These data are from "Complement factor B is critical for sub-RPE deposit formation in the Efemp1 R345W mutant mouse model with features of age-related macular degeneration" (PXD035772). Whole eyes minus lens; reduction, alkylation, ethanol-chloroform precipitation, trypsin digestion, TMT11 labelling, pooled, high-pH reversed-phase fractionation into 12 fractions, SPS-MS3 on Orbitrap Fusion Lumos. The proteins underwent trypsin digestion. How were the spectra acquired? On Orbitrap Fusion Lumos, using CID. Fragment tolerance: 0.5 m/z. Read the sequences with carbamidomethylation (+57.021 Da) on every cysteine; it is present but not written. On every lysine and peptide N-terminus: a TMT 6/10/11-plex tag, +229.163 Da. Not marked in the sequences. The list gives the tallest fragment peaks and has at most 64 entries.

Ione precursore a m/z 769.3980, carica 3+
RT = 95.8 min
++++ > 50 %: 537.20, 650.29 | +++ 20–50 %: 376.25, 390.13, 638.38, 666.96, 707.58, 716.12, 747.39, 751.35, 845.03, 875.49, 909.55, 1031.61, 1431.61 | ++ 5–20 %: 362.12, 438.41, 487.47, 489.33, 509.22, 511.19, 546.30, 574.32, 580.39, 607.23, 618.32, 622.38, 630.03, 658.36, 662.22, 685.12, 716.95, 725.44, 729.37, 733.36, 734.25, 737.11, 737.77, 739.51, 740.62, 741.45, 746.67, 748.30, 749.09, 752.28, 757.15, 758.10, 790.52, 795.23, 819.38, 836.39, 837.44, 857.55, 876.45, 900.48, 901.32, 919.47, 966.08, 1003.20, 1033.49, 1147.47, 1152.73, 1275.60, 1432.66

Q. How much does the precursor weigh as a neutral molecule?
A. 2305.172 Da = 3 × (m/z − 1.00728).

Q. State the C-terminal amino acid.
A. Lysine (K).

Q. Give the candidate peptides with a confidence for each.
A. GSLSSEENNQGVQEELK
Match confidence: very strong, 99%

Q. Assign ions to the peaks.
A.
- 376.25: y1
- 438.41: y5^2
- 489.33: y2
- 546.30: a4
- 574.32: b4
- 580.39: y8^2
- 618.32: y3
- 638.38: b10^2
- 666.96: b11^2
- 729.37: y4-H2O
- 747.39: y4
- 748.30: y4 iso1
- 790.52: b6
- 845.03: b14^2
- 857.55: y5-H2O
- 875.49: y5
- 876.45: y5 iso1
- 900.48: b15-H2O^2
- 909.55: b15^2
- 919.47: b7
- 966.08: b16^2
- 1031.61: y7
- 1033.49: b8
- 1147.47: b9
- 1275.60: b10
- 1431.61: b12
- 1432.66: b12 iso1

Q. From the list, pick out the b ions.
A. b4, b6, b7, b8, b9, b10, b11, b12, b14, b15 and b16.

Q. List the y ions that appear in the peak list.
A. y1, y2, y3, y4, y5, y7 and y8.

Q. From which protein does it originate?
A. Rab effector MyRIP (Myrip, Q8K3I4), residues 615 to 631.